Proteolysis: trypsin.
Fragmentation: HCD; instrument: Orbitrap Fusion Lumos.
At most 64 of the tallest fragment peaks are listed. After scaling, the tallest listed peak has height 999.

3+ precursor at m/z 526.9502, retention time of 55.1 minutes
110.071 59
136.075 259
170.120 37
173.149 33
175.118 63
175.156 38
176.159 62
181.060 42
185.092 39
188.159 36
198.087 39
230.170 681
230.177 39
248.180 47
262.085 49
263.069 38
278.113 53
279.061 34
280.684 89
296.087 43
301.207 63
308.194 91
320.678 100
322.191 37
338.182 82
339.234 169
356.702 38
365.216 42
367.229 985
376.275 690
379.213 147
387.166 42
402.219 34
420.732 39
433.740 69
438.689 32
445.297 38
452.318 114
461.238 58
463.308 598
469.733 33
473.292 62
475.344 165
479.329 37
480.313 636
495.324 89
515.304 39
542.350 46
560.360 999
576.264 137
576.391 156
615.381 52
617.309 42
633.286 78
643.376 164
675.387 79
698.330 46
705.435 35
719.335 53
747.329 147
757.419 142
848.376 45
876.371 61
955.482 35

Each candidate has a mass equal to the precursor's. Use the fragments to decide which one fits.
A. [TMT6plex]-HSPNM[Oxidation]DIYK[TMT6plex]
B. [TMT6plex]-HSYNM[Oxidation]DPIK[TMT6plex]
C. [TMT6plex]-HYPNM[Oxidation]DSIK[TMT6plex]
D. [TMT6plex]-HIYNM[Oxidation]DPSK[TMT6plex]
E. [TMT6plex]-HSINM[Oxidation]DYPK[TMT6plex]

Answer: D
In terms of matched b and y ions, the counts are 2 for A, 2 for B, 3 for C, 11 for D and 2 for E.

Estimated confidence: very strong, 99%
Ion assignments: 110.071 [immonium H], 136.075 [immonium Y], 185.092 [PS internal], 230.170 [whole tag], 262.085 [NM[Oxidation] internal], 263.069 [M[Oxidation]D internal], 278.113 [YN internal], 280.684 [y3(2+)], 322.191 [b3(2+)], 339.234 [a1], 367.229 [b1], 376.275 [y1], 379.213 [b4(2+)], 445.297 [y2-H2O], 452.318 [a2], 463.308 [y2], 480.313 [b2], 542.350 [y3-H2O], 560.360 [y3], 615.381 [a3], 643.376 [b3], 675.387 [y4], 757.419 [b4], 955.482 [b6-CH4SO]
Further peaks fit a co-eluting peptide: [TMT6plex]-AC[Carbamidomethyl]DGNEETVK[TMT6plex]/3 at m/z 527.60, with 461.238 [b2], 475.344 [y2], 576.264 [b3], 576.391 [y3], 633.286 [b4], 705.435 [y4], 747.329 [b5], 876.371 [b6]